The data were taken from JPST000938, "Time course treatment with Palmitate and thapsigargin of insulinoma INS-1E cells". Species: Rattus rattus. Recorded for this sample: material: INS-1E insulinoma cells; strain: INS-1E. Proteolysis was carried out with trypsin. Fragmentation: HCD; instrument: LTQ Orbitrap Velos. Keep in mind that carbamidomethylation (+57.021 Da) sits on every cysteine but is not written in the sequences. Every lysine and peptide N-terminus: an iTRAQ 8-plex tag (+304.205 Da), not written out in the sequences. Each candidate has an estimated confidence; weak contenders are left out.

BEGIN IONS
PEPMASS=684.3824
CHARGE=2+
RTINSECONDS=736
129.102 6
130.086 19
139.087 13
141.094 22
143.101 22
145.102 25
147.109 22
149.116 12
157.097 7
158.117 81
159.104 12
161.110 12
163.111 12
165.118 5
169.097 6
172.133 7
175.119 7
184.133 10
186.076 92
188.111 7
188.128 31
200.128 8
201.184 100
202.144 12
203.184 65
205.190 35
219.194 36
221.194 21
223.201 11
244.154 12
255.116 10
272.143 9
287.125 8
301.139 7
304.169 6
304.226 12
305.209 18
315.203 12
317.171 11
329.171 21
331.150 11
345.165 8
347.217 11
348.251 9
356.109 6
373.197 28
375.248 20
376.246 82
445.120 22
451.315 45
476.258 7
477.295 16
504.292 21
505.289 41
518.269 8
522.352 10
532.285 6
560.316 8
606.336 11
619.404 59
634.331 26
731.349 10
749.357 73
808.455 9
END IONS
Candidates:
#1 AEEDPAK: 99%
Modifications: only the fixed ones
Monoisotopic mass: 1366.7554 Da
Precursor mass error: -3.7 ppm
Intensity explained: 29%
Peak identities:
305.209,cleaved tag
348.251,a1
376.246,b1
451.315,y1
477.295,a2
505.289,b2
522.352,y2
606.336,a3
619.404,y3
634.331,b3
731.349,b4-H2O
749.357,b4